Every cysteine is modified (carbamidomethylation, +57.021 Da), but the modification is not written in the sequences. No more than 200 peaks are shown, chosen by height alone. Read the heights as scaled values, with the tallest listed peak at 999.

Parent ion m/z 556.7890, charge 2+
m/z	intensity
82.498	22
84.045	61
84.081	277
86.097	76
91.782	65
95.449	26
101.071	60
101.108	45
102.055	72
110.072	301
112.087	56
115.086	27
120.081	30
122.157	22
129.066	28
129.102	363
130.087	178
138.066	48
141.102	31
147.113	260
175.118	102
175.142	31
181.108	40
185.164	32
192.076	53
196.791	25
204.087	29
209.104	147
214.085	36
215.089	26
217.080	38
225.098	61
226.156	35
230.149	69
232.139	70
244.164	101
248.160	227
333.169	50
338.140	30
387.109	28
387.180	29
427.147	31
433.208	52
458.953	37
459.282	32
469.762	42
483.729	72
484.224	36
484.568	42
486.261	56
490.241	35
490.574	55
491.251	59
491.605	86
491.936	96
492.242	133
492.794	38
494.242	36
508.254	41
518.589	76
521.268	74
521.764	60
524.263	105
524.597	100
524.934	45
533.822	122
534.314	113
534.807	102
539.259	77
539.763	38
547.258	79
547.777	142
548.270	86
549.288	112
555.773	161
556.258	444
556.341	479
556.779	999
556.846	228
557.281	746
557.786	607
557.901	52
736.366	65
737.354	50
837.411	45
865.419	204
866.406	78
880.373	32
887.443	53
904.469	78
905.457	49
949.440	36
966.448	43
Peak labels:
y(1): 147.113
y(2): 248.160
y(7): 904.469
y(8) 2+: 521.268
b(2): 209.104
b(3): 338.140
b(4): 494.242
b(6): 736.366
b(7): 865.419
b(7) 2+: 433.208
b(8): 966.448
b(8) 2+: 483.729
y(1)-H2O: 129.102
y(1)-NH3: 130.087
y(2)-H2O: 230.149
y(7)-NH3: 887.443
b(8)-NH3: 949.440
a(2): 181.108
a(7): 837.411
precursor-H2O 2+: 547.777
precursor-NH3 2+: 548.270
imm(E-H2O): 84.045
imm(K-NH3): 84.081
imm(L/I): 86.097
imm(K): 101.108
imm(E): 102.055
imm(H): 110.072
imm(R-NH3): 112.087
Hits:
* AHERLEETK (very high)
Chemical formula: C46H77N15O17 | Calculated monoisotopic mass: 1111.5622 Da | Share of listed intensity explained: 32% | Bond coverage: 7 of 8 | Neutral mass: 1111.563 Da | Residues whose order the peaks leave open: L5-E6

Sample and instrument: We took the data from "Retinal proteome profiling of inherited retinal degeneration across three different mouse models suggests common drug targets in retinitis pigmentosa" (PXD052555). The sample derives from Mus musculus. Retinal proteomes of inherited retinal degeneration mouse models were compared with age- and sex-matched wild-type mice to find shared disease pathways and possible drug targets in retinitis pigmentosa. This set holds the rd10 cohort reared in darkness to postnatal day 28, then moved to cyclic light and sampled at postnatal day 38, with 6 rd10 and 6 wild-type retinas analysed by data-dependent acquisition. Conditions of this sample: material: retina; genotype: Pde6b rd10 homozygous; health: retinitis pigmentosa model; time: postnatal day 38; setting: dark rearing to postnatal day 28, then cyclic light rearing for 9 days; sex: male. Proteolysis was carried out with trypsin. MS/MS on Q Exactive, fragmentation by HCD.